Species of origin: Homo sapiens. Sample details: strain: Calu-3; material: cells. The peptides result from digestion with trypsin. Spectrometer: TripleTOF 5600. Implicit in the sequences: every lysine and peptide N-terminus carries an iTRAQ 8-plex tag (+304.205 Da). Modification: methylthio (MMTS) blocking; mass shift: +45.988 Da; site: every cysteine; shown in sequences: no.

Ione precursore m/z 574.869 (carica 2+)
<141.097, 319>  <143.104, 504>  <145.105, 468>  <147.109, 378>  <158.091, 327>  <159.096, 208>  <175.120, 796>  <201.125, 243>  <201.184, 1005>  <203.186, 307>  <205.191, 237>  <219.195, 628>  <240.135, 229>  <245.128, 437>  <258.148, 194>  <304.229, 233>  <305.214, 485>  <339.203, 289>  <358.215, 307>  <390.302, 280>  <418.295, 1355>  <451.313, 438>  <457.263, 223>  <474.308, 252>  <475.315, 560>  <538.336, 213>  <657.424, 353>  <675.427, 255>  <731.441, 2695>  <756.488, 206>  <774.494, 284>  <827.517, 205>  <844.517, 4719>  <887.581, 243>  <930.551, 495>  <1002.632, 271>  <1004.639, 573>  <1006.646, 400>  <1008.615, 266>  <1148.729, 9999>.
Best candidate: IGVTVLSR (prob. 98%)
Elemental formula: C44[13C]7H93N14[15N]O14 | Matched intensity: 58% | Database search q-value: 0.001 | Observed mass: 1147.723 Da | Residues the ladder does not order: V3-T4
Assigned peaks: 1148.73: p+; 731.44: y(7)+; 418.30: b(1)+; 175.12: y(1)+; 475.32: b(2)+; 245.13: y(2)-NH3+; 657.42: b(4)-H2O+; 158.09: y(1)-NH3+; 358.22: y(3)-NH3+; 774.49: b(5)+; 390.30: a(1)+; 675.43: b(4)+; 474.31: y(4)+; 887.58: b(6)+; 756.49: b(5)-H2O+